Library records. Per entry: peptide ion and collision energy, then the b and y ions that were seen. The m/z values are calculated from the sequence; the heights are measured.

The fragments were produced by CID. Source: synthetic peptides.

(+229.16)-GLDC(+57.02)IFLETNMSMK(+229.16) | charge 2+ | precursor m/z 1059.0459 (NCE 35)
376.2757/330 [y1]
400.2757/110 [b2]
507.3162/170 [y2]
515.3027/999 [b3]
594.3483/260 [y3]
675.3333/380 [b4]
725.3887/170 [y4]
788.4174/410 [b5]
801.8982/10 [y11++]
839.4316/220 [y5]
859.4117/10 [y12++]
915.9537/20 [y13++]
935.4858/689 [b6]
940.4794/749 [y6]
1048.5698/240 [b7]
1069.5220/310 [y7]
1177.6124/559 [b8]
1182.6060/490 [y8]
1278.6602/100 [b9]
1329.6744/689 [y9]
1392.7031/150 [b10]
1442.7584/160 [y10]
1523.7435/120 [b11]
1602.7892/729 [y11]
1610.7756/100 [b12]
1717.8160/90 [y12]
1741.8160/50 [b13]
1830.9001/10 [y13]

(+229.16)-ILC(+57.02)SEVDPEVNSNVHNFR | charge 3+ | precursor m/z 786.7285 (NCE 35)
287.1483/10 [y4++]
322.1874/30 [y2]
343.2543/40 [b1]
393.7039/10 [y6++]
436.2303/80 [y3]
437.2199/30 [y7++]
456.3383/50 [b2]
494.2414/40 [y8++]
543.7756/110 [y9++]
573.2892/210 [y4]
608.2969/40 [y10++]
616.3690/80 [b3]
656.8233/999 [y11++]
672.3576/110 [y5]
703.4010/50 [b4]
714.3367/110 [y12++]
763.8710/60 [y13++]
828.3923/20 [y14++]
832.4436/200 [b5]
871.9083/20 [y15++]
873.4326/130 [y7]
931.5120/220 [b6]
951.9236/10 [y16++]
961.9776/120 [b15++]
987.4755/270 [y8]
1008.4656/50 [y17++]
1018.9991/70 [b16++]
1046.5389/859 [b7]
1086.5439/90 [y9]
1092.5333/70 [b17++]
1143.5917/20 [b8]
1215.5865/30 [y10]
1272.6343/70 [b9]
1312.6393/90 [y11]
1371.7028/40 [b10]
1427.6663/20 [y12]

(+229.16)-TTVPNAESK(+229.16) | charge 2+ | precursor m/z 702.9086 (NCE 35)
331.2179/70 [b1]
376.2757/60 [y1]
432.2656/220 [b2]
437.7452/10 [y6++]
463.3078/180 [y2]
487.2794/140 [y7++]
531.3340/500 [b3]
537.8033/40 [y8++]
592.3503/40 [y3]
628.3867/10 [b4]
663.3875/70 [y4]
742.4297/20 [b5]
777.4304/20 [y5]
813.4668/30 [b6]
874.4832/999 [y6]
942.5094/100 [b7]
973.5516/90 [y7]
1029.5414/30 [b8]
1074.5992/100 [y8]

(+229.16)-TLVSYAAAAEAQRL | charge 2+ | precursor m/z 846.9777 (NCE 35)
288.2030/20 [y2]
331.2179/260 [b1]
416.2616/120 [y3]
444.3019/500 [b2]
450.7485/40 [y9++]
487.2987/340 [y4]
543.3704/500 [b3]
616.3413/80 [y5]
630.4024/340 [b4]
681.8724/60 [y13++]
687.3784/160 [y6]
758.4155/280 [y7]
781.4304/440 [b13++]
793.4657/260 [b5]
829.4526/280 [y8]
864.5028/380 [b6]
900.4897/440 [y9]
935.5400/380 [b7]
1006.5771/320 [b8]
1063.5531/340 [y10]
1077.6141/220 [b9]
1150.5851/999 [y11]
1206.6567/340 [b10]
1249.6536/519 [y12]
1277.6938/80 [b11]
1362.7375/320 [y13]
1405.7524/40 [b12]

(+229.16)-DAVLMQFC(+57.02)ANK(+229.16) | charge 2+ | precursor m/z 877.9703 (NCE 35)
345.1971/410 [b1]
376.2757/210 [y1]
416.2343/599 [b2]
490.3187/220 [y2]
515.3027/999 [b3]
561.3558/220 [y3]
628.3867/959 [b4]
721.3864/519 [y4]
759.4272/599 [b5]
868.4548/579 [y5]
887.4858/340 [b6]
996.5134/669 [y6]
1034.5542/300 [b7]
1127.5540/949 [y7]
1194.5848/170 [b8]
1240.6379/999 [y8]
1265.6219/120 [b9]
1339.7064/230 [y9]
1379.6649/160 [b10]
1410.7435/290 [y10]

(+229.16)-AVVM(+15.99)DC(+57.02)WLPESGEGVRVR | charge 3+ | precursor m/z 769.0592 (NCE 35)
293.6928/333 [y5++]
430.2885/999 [y3]
543.2885/666 [y10++]
761.4065/333 [b5]
772.8856/666 [y13++]
921.4371/333 [b6]
1066.0293/333 [b17++]
1085.5698/666 [y10]

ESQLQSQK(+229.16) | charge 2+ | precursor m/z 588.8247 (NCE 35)
345.1405/88 [b3]
360.2161/29 [y4++]
376.2757/911 [y1]
416.7581/147 [y5++]
458.2245/235 [b4]
480.7874/999 [y6++]
504.3343/353 [y2]
524.3034/147 [y7++]
673.3151/88 [b6]
719.4249/470 [y4]
801.3737/206 [b7]
832.5090/147 [y5]

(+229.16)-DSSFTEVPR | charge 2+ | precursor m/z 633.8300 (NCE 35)
272.1717/120 [y2]
345.1971/200 [b1]
371.2401/529 [y3]
374.7030/40 [y6++]
432.2292/60 [b2]
500.2827/30 [y4]
519.2612/70 [b3]
601.3304/130 [y5]
666.3297/90 [b4]
748.3988/60 [y6]
767.3773/120 [b5]
835.4308/100 [y7]
896.4199/999 [b6]
922.4629/350 [y8]
995.4883/509 [b7]
1092.5410/50 [b8]

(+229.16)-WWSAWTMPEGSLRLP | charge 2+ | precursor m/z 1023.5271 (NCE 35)
385.2558/20 [y3]
386.2216/10 [y7++]
416.2495/120 [b1]
498.3398/50 [y4]
585.3719/50 [y5]
602.3289/170 [b2]
642.3933/380 [y6]
679.3503/10 [y12++]
689.3608/260 [b3]
722.8663/50 [y13++]
760.3979/390 [b4]
771.4359/130 [y7]
815.9059/40 [y14++]
868.4887/789 [y8]
909.4534/999 [b13++]
946.4773/380 [b5]
965.9954/619 [b14++]
999.5292/360 [y9]
1047.5250/310 [b6]
1100.5769/450 [y10]
1178.5654/360 [b7]
1275.6182/30 [b8]
1286.6561/350 [y11]
1357.6932/270 [y12]
1404.6608/200 [b9]
1444.7253/410 [y13]
1548.7144/40 [b11]
1630.8046/400 [y14]
1661.7983/50 [b12]

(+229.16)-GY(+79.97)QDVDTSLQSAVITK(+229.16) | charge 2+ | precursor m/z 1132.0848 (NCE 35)
376.2757/300 [y1]
477.3234/519 [y2]
530.2213/40 [b2]
544.8475/10 [y8++]
590.4075/599 [y3]
658.2799/70 [b3]
689.4759/250 [y4]
745.9350/10 [y12++]
760.5130/160 [y5]
773.3068/669 [b4]
803.4485/10 [y13++]
847.5450/290 [y6]
872.3752/200 [b5]
975.6036/250 [y7]
987.4022/999 [b6]
1088.6876/200 [y8]
1175.7197/170 [y9]
1276.7673/759 [y10]
1288.5660/50 [b9]
1391.7943/220 [y11]
1416.6245/200 [b10]
1490.8628/350 [y12]
1503.6566/10 [b11]
1574.6937/100 [b12]
1605.8896/60 [y13]
1673.7621/460 [b13]
1786.8462/190 [b14]

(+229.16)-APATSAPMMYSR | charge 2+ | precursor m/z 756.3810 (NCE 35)
301.2073/260 [b1]
425.2143/20 [y3]
469.2972/40 [b3]
556.2548/20 [y4]
570.3448/40 [b4]
606.2810/20 [y11++]
657.3769/70 [b5]
728.4140/500 [b6]
784.3480/130 [y6]
825.4668/10 [b7]
855.3851/60 [y7]
942.4172/80 [y8]
956.5073/70 [b8]
1043.4648/80 [y9]
1087.5477/70 [b9]
1114.5020/40 [y10]
1211.5547/999 [y11]
1250.6111/20 [b10]
1337.6431/30 [b11]

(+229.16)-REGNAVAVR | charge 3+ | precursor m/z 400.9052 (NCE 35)
173.1159/20 [y3++]
175.1190/709 [y1]
193.6393/60 [b1++]
222.6501/40 [y4++]
258.1606/80 [b2++]
274.1874/90 [y2]
286.6713/70 [b3++]
315.1901/230 [y6++]
343.6928/240 [b4++]
345.2245/709 [y3]
379.2113/490 [b5++]
386.2713/340 [b1]
408.2221/10 [y8++]
428.7455/460 [b6++]
444.2929/999 [y4]
464.2641/969 [b7++]
513.7983/949 [b8++]
515.3139/200 [b2]
572.3354/40 [b3]
629.3729/30 [y6]
686.3783/70 [b4]
757.4154/20 [b5]
815.4370/20 [y8]
856.4838/20 [b6]
927.5209/70 [b7]